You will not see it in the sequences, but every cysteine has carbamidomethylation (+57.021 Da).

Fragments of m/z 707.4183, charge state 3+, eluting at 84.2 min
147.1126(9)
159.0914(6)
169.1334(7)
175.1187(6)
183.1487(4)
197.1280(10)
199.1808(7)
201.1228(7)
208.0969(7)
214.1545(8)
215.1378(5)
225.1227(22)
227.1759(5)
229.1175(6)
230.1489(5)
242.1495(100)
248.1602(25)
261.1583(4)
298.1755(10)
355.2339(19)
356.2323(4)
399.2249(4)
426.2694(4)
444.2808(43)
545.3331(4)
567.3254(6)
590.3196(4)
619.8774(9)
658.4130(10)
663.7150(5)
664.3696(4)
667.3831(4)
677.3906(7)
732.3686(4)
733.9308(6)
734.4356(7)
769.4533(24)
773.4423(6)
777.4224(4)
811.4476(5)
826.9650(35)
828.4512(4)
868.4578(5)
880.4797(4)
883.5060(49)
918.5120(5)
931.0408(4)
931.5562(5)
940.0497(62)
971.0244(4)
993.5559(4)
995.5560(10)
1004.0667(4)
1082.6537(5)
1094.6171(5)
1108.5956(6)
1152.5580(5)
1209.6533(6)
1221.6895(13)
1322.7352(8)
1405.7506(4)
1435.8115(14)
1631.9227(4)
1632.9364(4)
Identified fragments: 147.1126 = y1 +K, 248.1602 = y2 +T, 444.2808 = y4 +PV, 545.3331 = y5 +T, 658.4130 = y6 +L, 773.4423 = y7 +D, 1082.6537 = y10 +PLV, 619.8774 = y11^2+ +R, 677.3906 = y12^2+ +D, 733.9308 = y13^2+ +L, 769.4533 = y14^2+ +A, 826.9650 = y15^2+ +D, 883.5060 = y16^2+ +L, 940.0497 = y17^2+ +I, 242.1495 = b2 +LQ, 355.2339 = b3 +I, 230.1489 = y2-H2O, 426.2694 = y4-H2O, 931.0408 = y17-H2O^2+, 995.5560 = y18-NH3^2+, 225.1227 = b2-NH3, 214.1545 = a2, 169.1334 = internal-PV-CO, 197.1280 = internal-PV, 199.1808 = internal-IL-CO, 201.1228 = internal-VT, 215.1378 = internal-LT, 227.1759 = internal-IL, 229.1175 = internal-LD, 298.1755 = internal-TPV, 399.2249 = internal-TPVT, 734.4356 = y13^2+ iso1
Top candidate: LQILDALDRPLVDLTPVTK 99%
Precursor error: +3.7 ppm | Intensity explained: 76% | Bond coverage: 14 of 18 | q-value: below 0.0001 | Precursor neutral mass: 2119.233 Da | Order taken from the database: L1-Q2, P10-V12, P16-V17

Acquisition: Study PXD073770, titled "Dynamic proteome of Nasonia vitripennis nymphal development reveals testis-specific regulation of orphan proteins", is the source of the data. The biological material was derived from Nasonia vitripennis. Enzyme: trypsin. Source instrument: Q Exactive HF.